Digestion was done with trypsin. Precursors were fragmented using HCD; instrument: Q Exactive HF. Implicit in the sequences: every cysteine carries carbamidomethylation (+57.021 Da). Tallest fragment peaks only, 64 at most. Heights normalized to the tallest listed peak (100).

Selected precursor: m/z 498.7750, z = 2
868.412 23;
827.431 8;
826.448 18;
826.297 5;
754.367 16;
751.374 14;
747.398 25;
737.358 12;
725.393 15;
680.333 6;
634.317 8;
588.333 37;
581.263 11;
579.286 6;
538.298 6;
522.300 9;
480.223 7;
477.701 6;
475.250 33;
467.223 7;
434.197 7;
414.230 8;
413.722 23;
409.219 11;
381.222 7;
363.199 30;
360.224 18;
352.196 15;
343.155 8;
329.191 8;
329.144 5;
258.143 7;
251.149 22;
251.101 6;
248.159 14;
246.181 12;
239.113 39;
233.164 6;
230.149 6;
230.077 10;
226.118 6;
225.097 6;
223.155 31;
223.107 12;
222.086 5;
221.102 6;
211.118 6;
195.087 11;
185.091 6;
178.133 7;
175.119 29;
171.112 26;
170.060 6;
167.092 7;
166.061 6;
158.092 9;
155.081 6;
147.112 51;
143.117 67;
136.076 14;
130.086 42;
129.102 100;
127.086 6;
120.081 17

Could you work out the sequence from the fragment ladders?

Precursor at m/z 498.7750 and 2+, hence neutral mass 995.535 Da.

In the y series, reading runs from the C-terminus and begins at water plus a proton (19.018):
y1 147.112: +128.094 = K
y2 246.181: +99.069 = V
y3 360.224: +114.043 = N
y4 475.250: +115.026 = a mass that would fit D
y5 588.333: +113.083 = L/I
y6 725.393: +137.060 = H
y7 826.448: +101.055 = T
Subtracting the last y ion from MH+: 170.09 = possibly A + V, or G + L/I

b series (read from the N-terminus; start 1.007, a proton):
b2 171.112: +170.105 = possibly A + V, or G + L/I
b4 409.219: +238.107 = possibly H + T
b5 522.300: +113.081 = L/I
b7 751.374: +229.074 = possibly D + N
What is left from the last b ion to MH+ less water: 227.16 = possibly A + R, or K + V

The steps fix [170.105]THL[115.026]NVK, where a mass stands for residues that they leave open. L stands for leucine or isoleucine, which have the same mass.

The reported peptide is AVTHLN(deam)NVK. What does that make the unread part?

170.105: AV, 170.106 by calculation
115.026: N(deam), 115.027 by calculation
Calculated mass 995.540 Da; observed 995.535 Da.

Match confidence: 95%
Alternative assignments: AVTHLNN(deam)VK (5%)
What each peak is (top candidate):
y1 147.112
y2 246.181
y3 360.224
y4 475.250
y5 588.333
y6 725.393
y6^2+ 363.199
y7 826.448
y7^2+ 413.722
b2 171.112
b4 409.219
b5 522.300
b7 751.374
y1-H2O 129.102
y1-NH3 130.086
a2 143.117
a4 381.222
int. N(deam)NV 329.144
int. THL 352.196
int. THLN(deam) 467.223